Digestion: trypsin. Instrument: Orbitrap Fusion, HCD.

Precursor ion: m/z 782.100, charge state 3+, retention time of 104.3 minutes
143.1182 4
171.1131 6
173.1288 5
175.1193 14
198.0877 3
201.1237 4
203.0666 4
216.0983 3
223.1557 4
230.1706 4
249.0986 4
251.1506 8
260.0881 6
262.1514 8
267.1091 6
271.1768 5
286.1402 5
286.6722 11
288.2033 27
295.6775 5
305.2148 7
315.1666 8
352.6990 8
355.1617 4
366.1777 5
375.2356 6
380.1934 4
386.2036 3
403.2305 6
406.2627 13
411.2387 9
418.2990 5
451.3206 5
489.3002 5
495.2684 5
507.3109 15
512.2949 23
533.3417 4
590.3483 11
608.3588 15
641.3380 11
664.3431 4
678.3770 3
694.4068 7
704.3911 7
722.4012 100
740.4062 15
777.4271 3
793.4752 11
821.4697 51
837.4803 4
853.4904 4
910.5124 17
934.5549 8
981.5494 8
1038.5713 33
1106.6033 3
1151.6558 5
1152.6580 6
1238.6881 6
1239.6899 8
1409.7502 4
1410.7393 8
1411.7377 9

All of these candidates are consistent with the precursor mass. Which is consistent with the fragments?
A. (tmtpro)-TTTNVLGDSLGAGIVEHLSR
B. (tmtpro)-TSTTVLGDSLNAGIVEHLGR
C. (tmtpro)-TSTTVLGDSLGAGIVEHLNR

Result: A, (tmtpro)-TTTNVLGDSLGAGIVEHLSR.

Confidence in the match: almost certain
What each peak is: 722.4012 is b4, 821.4697 is b5, 1038.5713 is y10, 512.2949 is y4, 910.5124 is y8, 740.4062 is y6, 608.3588 is b3, 507.3109 is b2, 175.1193 is y1, 406.2627 is b1, 793.4752 is a5, 590.3483 is b3-18, 641.3380 is y5, 1411.7377 is y14 13C, 251.1506 is internal HL, 934.5549 is b6, 315.1666 is internal TNV, 1410.7393 is y14, 981.5494 is y9, 1239.6899 is y12 13C, 262.1514 is y2, 694.4068 is a4, 704.3911 is b4-18, 305.2148 is tag ion, 171.1131 is internal LG, 375.2356 is y3, 1238.6881 is y12, 267.1091 is internal EH, 260.0881 is internal GDS, 1152.6580 is y11 13C, 489.3002 is b2-18, 173.1288 is internal SL-28, 286.1402 is internal LGD, 366.1777 is internal VEH, 495.2684 is y4-17, 1151.6558 is y11, 143.1182 is internal LG-28, 853.4904 is y7, 223.1557 is internal HL-28, 201.1237 is internal SL, 249.0986 is internal EH-18, 380.1934 is internal EHL, 203.0666 is internal DS, 1106.6033 is b8, 216.0983 is internal TN, 198.0877 is internal TN-18